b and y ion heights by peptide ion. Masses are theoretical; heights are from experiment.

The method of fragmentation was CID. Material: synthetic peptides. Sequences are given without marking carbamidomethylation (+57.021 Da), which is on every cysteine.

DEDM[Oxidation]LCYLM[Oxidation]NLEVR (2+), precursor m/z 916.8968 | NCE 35
[274.187,13] y2+
[360.104,4] b3+
[403.230,43] y3+
[507.139,14] b4+
[516.314,18] y4+
[607.289,1] y9++
[620.223,23] b5+
[630.357,50] y5+
[663.831,2] y10++
[737.349,14] y11++
[777.392,78] y6+
[780.254,26] b6+
[794.862,37] y12++
[859.383,3] y13++
[890.476,80] y7+
[943.317,23] b7+
[1053.540,79] y8+
[1056.401,38] b8+
[1203.437,26] b9+
[1213.570,100] y9+
[1317.480,13] b10+
[1326.654,28] y10+
[1430.564,47] b11+
[1473.690,1] y11+
[1559.606,25] b12+
[1658.675,36] b13+

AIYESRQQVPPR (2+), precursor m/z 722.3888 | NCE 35
[272.172,4] y2+
[348.192,2] b3+
[362.709,2] y6++
[369.224,52] y3+
[440.759,3] y7++
[468.293,11] y4+
[477.234,3] b4+
[484.275,92] y8++
[488.746,4] b8++
[538.280,1] b9++
[548.797,5] y9++
[564.266,23] b5+
[596.352,8] y5+
[630.328,9] y10++
[635.333,6] b11++
[686.870,8] y11++
[724.410,3] y6+
[848.426,5] b7+
[967.543,1] y8+
[976.485,12] b8+
[1075.553,100] b9+
[1172.606,1] b10+
[1269.659,4] b11+

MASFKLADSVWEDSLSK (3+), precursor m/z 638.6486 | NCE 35
[203.085,2] b2+
[234.145,2] y2+
[339.669,2] y6++
[432.718,55] b8++
[434.261,4] y4+
[437.185,1] b4+
[476.234,6] b9++
[482.243,7] y8++
[525.768,18] b10++
[549.288,20] y5+
[565.280,8] b5+
[583.272,2] y10++
[618.808,27] b11++
[675.333,3] y12++
[678.330,36] y6+
[683.329,10] b12++
[739.380,4] y13++
[740.842,2] b13++
[749.401,7] b7+
[784.359,9] b14++
[812.914,5] y14++
[840.901,4] b15++
[856.430,49] y15++
[864.410,100] y7+
[884.417,16] b16++
[891.949,27] y16++
[951.460,12] b9+
[963.478,2] y8+
[1050.510,33] y9+

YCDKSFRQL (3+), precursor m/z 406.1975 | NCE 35
[132.102,1] y1+
[324.101,9] b2+
[325.685,5] y5++
[327.631,2] b5++
[389.732,6] y6++
[416.262,7] y3+
[439.128,3] b3+
[447.246,33] y7++
[479.216,1] b7++
[527.261,100] y8++
[543.245,7] b8++
[563.330,6] y4+
[567.223,4] b4+
[650.362,6] y5+

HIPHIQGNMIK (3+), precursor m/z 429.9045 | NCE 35
[130.602,15] y2++
[147.113,19] y1+
[174.605,19] b3++
[243.135,34] b4++
[251.150,57] b2+
[260.197,8] y2+
[299.677,32] b5++
[345.684,13] y6++
[348.203,8] b3+
[363.706,34] b6++
[391.237,8] y3+
[392.217,51] b7++
[402.226,89] y7++
[449.238,77] b8++
[470.755,23] y8++
[485.262,96] b4+
[505.280,4] y4+
[514.758,100] b9++
[519.282,91] y9++
[562.302,72] y5+
[571.300,38] b10++
[575.824,42] y10++
[598.346,17] b5+
[690.360,58] y6+
[803.444,19] y7+
[897.469,2] b8+
[1028.509,8] b9+

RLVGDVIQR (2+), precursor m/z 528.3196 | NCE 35
[175.119,14] y1+
[270.192,2] b2+
[303.178,2] y2+
[315.682,3] y5++
[369.261,3] b3+
[393.727,2] y7++
[416.262,3] y3+
[426.282,7] b4+
[441.264,1] b8++
[450.269,1] y8++
[515.330,100] y4+
[541.309,88] b5+
[630.357,3] y5+
[640.378,22] b6+
[687.378,8] y6+
[753.462,29] b7+
[786.447,13] y7+
[881.520,29] b8+
[899.531,21] y8+

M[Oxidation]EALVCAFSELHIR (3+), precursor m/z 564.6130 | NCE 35
[175.119,3] y1+
[213.135,4] y3++
[277.085,12] b2+
[288.203,5] y2+
[334.198,1] y5++
[348.122,17] b3+
[377.714,7] y6++
[425.262,11] y3+
[451.248,16] y7++
[461.206,7] b4+
[486.767,7] y8++
[538.346,16] y4+
[616.316,49] y10++
[667.389,7] y5+
[672.858,45] y11++
[702.818,7] b12++
[708.377,100] y12++
[720.305,3] b6+
[754.421,18] y6+
[759.360,4] b13++
[772.898,14] y13++
[791.343,8] b7+
[901.489,11] y7+
[938.411,3] b8+
[972.526,4] y8+

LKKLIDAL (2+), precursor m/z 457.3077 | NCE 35
[132.102,6] y1+
[203.139,23] y2+
[242.186,20] b2+
[298.728,3] b5++
[318.166,9] y3+
[336.718,42] y6++
[356.242,16] b6++
[370.281,10] b3+
[391.760,94] b7++
[400.766,79] y7++
[431.250,19] y4+
[483.365,18] b4+
[544.334,10] y5+
[596.449,48] b5+
[672.429,100] y6+
[711.476,37] b6+
[782.513,33] b7+
[800.524,19] y7+

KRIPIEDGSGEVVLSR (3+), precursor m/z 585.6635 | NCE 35
[175.119,3] y1+
[237.655,1] y4++
[248.174,2] b4++
[262.151,13] y2+
[285.203,4] b2+
[287.190,2] y5++
[304.716,6] b5++
[369.237,13] b6++
[375.235,46] y3+
[398.287,7] b3+
[423.738,2] y8++
[426.751,62] b7++
[452.248,3] y9++
[455.261,17] b8++
[474.303,96] y4+
[495.340,3] b4+
[498.777,24] b9++
[509.762,11] y10++
[527.288,14] b10++
[573.372,100] y5+
[574.283,60] y11++
[591.809,25] b11++
[608.424,14] b5+
[641.344,72] b12++
[679.352,10] y13++
[690.878,33] b13++
[702.414,26] y6+
[735.894,6] y14++
[737.467,20] b6+
[747.420,19] b14++
[759.436,62] y7+
[790.936,4] b15++
[813.944,10] y15++
[846.468,17] y8+
[852.494,11] b7+
[903.489,33] y9+
[909.515,6] b8+
[996.547,3] b9+
[1018.516,15] y10+
[1053.569,3] b10+
[1147.559,4] y11+
[1182.611,4] b11+

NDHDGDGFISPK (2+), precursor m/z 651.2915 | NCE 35
[244.166,9] y2+
[331.198,11] y3+
[367.136,3] b3+
[444.282,2] y4+
[482.163,9] b4+
[536.757,100] y10++
[539.184,1] b5+
[594.270,9] y11++
[763.398,2] y7+
[820.420,20] y8+
[858.301,4] b8+
[935.447,25] y9+
[971.385,12] b9+
[1058.417,9] b10+
[1072.506,4] y10+

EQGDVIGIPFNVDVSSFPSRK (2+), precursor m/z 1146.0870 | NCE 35
[487.299,7] y4+
[529.225,2] b5+
[634.367,2] y5+
[642.309,3] b6+
[699.331,4] b7+
[721.399,3] y6+
[740.383,6] y13++
[796.925,2] y14++
[808.431,10] y7+
[812.415,11] b8+
[825.436,3] y15++
[881.978,5] y16++
[907.500,23] y8+
[909.468,2] b9+
[931.512,26] y17++
[989.026,3] y18++
[1017.536,7] y19++
[1022.527,7] y9+
[1056.536,1] b10+
[1073.034,4] b20++
[1081.566,3] y20++
[1121.595,3] y10+
[1235.638,3] y11+
[1269.647,1] b12+
[1382.706,2] y12+
[1384.674,5] b13+
[1479.759,100] y13+
[1483.743,2] b14+
[1592.843,3] y14+
[1649.865,18] y15+
[1762.949,3] y16+
[1804.875,2] b17+

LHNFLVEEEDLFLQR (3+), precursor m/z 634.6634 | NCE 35
[251.150,2] b2+
[256.634,1] b4++
[282.169,2] y4++
[303.178,32] y2+
[313.176,1] b5++
[338.711,3] y5++
[362.711,4] b6++
[365.193,3] b3+
[396.224,4] y6++
[416.262,62] y3+
[427.232,6] b7++
[460.745,6] y7++
[491.753,13] b8++
[512.262,9] b4+
[525.267,10] y8++
[556.275,41] b9++
[563.330,93] y4+
[589.788,19] y9++
[613.788,50] b10++
[625.346,100] b5+
[670.330,76] b11++
[676.414,20] y5+
[695.864,4] y11++
[724.414,25] b6+
[743.864,87] b12++
[769.398,4] y12++
[791.441,35] y6+
[800.406,70] b13++
[826.420,8] y13++
[853.457,15] b7+
[864.436,56] b14++
[894.949,5] y14++
[920.484,13] y7+
[982.499,7] b8+
[1049.526,6] y8+
[1111.542,3] b9+
[1178.569,3] y9+
[1226.569,7] b10+
[1339.653,3] b11+

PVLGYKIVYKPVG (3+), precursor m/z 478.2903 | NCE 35
[197.128,16] b2+
[272.160,8] y3+
[310.213,4] b3+
[329.700,2] b6++
[331.697,2] y6++
[367.234,2] b4+
[386.242,14] b7++
[388.239,5] y7++
[400.255,4] y4+
[435.776,7] b8++
[452.287,2] y8++
[517.308,2] b9++
[530.297,9] b5+
[533.818,3] y9++
[562.329,22] y10++
[563.319,37] y5+
[581.355,7] b10++
[618.871,100] y11++
[629.882,1] b11++
[658.392,18] b6+
[662.387,27] y6+
[668.405,26] y12++
[679.416,3] b12++
[771.476,2] b7+
[775.471,9] y7+
[870.545,1] b8+